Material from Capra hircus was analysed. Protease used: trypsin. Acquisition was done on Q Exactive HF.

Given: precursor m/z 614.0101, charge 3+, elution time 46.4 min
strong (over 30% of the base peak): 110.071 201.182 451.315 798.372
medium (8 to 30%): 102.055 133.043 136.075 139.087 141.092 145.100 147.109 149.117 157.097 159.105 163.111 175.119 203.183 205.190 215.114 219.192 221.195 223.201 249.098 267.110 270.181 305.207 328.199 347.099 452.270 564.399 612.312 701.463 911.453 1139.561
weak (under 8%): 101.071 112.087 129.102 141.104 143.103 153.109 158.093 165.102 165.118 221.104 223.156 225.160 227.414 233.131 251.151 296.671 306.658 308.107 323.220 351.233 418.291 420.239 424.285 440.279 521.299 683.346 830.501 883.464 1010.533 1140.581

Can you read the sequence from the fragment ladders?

Neutral precursor mass: 1839.008 Da, from m/z 614.0101 at charge 3+.

y ladder as read from the C-terminus, with water plus a proton (19.018) as the base:
y1 451.315: +432.297 = K(+304.21)
y2 564.399: +113.084 = L/I
y3 701.463: +137.064 = H
y4 830.501: +129.038 = E
Subtract the last y ion from the whole peptide (MH+): 1009.51 = a gap, not read here

The b series goes from the N-terminus, and its starting value is a proton (1.007):
b2 612.312: +611.305 = a gap that fits C(+57.02) + F, after taking off the terminal +304.21 (order open)
b3 683.346: +71.034 = A
b4 798.372: +115.026 = D
b5 911.453: +113.081 = L/I
b6 1010.533: +99.080 = V
b7 1139.561: +129.028 = E
From the final b ion to the full peptide (MH+, water subtracted): 682.44 = a gap, not read here

Result: <611.305>ADLVEHLK[iTRAQ8plex], incomplete where a mass is shown. Any L could be I.

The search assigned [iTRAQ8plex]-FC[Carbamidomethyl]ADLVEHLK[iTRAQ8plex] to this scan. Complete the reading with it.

- [iTRAQ8plex]-FC[Carbamidomethyl]: calculated 611.304, observed 611.305
Calculated mass 1839.017 Da; observed 1839.008 Da.

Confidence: 99%
Peak assignments: 110.071 is imm. H; 798.372 is b4; 451.315 is y1; 564.399 is y2; 911.453 is b5; 347.099 is internal C[Carbamidomethyl]AD; 701.463 is y3; 1139.561 is b7; 133.043 is imm. C(cam); 102.055 is imm. E; 612.312 is b2; 683.346 is b3; 351.233 is y3²⁺; 1010.533 is b6; 424.285 is a1; 883.464 is a5; 830.501 is y4